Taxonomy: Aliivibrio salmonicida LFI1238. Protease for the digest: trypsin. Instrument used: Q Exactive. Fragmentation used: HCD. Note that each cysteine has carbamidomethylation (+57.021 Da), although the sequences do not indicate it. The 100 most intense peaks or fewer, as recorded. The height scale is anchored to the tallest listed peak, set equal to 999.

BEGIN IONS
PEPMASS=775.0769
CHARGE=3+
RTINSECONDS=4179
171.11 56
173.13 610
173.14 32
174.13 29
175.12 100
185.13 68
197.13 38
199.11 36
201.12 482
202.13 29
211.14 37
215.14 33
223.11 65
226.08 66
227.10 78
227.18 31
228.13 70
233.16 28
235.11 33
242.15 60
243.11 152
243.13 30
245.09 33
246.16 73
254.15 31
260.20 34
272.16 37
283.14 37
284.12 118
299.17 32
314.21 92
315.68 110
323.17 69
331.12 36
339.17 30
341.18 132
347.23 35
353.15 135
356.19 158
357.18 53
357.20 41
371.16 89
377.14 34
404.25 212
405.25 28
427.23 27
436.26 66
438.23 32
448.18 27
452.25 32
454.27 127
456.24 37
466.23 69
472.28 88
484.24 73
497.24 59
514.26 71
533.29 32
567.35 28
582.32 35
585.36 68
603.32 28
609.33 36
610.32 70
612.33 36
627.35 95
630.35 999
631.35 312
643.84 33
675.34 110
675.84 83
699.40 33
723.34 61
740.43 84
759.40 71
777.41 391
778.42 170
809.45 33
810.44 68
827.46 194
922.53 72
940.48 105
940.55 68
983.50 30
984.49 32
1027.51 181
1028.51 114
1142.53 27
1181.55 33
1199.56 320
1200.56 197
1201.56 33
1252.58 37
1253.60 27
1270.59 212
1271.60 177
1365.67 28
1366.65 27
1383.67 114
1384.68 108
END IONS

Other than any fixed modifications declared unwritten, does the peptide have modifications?
The answer is no.

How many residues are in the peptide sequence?
A total of 22 residues.

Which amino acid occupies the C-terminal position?
Lysine [K].

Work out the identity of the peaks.
173.13 = a2, 174.13 = a2 iso1, 185.13 = internal AL, 199.11 = internal PE-CO, 201.12 = b2, 202.13 = b2 iso1, 227.10 = internal PE, 227.18 = internal LI, 228.13 = internal LN, 242.15 = internal QI, 243.11 = internal NQ, 254.15 = internal ISA-H2O, 260.20 = y2, 272.16 = internal ISA, 284.12 = internal PEG, 299.17 = internal ALN, 314.21 = b3, 315.68 = y6++, 331.12 = internal AGDS, 347.23 = y3, 356.19 = internal LNQ, 357.18 = internal LAGD, 357.20 = internal LNQ iso1, 371.16 = internal PEGS, 404.25 = y4, 405.25 = y4 iso1, 427.23 = internal ALNQ, 454.27 = b5-H2O, 472.28 = b5, 484.24 = internal PEGSI, 514.26 = y9++, 533.29 = y5, 567.35 = b6-H2O, 585.36 = b6, 612.33 = y6-H2O, 630.35 = y6, 631.35 = y6 iso1, 699.40 = b7, 759.40 = y7-H2O, 777.41 = y7, 778.42 = y7 iso1, 809.45 = b8-H2O, 810.44 = b8-NH3, 827.46 = b8, 922.53 = b9-H2O, 940.48 = y8, 940.55 = b9, 1027.51 = y9, 1028.51 = y9 iso1, 1142.53 = y10, 1181.55 = y11-H2O, 1199.56 = y11, 1200.56 = y11 iso1, 1201.56 = y11 iso2, 1252.58 = y12-H2O, 1253.60 = y12-H2O iso1, 1270.59 = y12, 1271.60 = y12 iso1, 1365.67 = y13-H2O, 1366.65 = y13-NH3, 1383.67 = y13, 1384.68 = y13 iso1

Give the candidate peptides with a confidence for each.
- SLISALNQILAGDSYFPEGSIK [almost certain, 99%]

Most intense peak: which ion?
You are looking at y6 at m/z 630.35, which corresponds to the last 6 residues (PEGSIK), charge 1+.

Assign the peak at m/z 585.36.
m/z 585.36: b6, the first 6 residues (SLISAL), charge 1+.

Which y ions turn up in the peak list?
y2, y3, y4, y5, y6, y7, y8, y9, y10, y11, y12 and y13.